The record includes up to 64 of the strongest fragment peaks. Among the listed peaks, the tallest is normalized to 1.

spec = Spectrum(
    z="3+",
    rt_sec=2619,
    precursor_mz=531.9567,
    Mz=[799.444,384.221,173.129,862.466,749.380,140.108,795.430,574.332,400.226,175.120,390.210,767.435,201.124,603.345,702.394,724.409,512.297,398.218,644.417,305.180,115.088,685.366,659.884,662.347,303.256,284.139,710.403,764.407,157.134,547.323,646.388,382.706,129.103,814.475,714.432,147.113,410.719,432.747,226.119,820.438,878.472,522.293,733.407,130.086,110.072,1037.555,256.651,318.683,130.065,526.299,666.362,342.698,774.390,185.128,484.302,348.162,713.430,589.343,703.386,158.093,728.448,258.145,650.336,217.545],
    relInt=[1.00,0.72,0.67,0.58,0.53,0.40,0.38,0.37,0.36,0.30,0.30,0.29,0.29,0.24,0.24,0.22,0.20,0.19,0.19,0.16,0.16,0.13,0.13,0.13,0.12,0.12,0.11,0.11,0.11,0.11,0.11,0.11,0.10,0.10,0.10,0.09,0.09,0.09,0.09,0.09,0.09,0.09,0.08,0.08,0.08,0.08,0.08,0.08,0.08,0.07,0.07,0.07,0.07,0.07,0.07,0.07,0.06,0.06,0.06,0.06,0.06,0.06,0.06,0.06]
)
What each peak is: 175.120 (y1); 390.210 (y4); 574.332 (y5); 702.394 (y6); 799.444 (y7); 400.226 (y7^2); 512.297 (b5); 256.651 (b5^2); 305.180 (b6^2); 795.430 (b7); 398.218 (b7^2); 158.093 (y1-17); 685.366 (y6-17); 342.698 (y6-18^2); 703.386 (y11-17^2); 484.302 (a5); 767.435 (a7)
Best match: GGGRK(+56.03)PWPQK(+56.03)GTGR 85%
Cleavages seen: 7 of 13
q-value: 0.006
Source protein: Large ribosomal subunit protein uL4m (MRPL4, Q9BYD3)
Residues whose order the peaks leave open: G1-K5, G11-G13

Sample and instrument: The sample material stems from Homo sapiens. Sample details: strain: U2OS; material: cells (histone gel bands from total extract). Enzymatic digestion was performed using trypsin. Peptides were fragmented with HCD and the spectra were recorded on Q Exactive HF.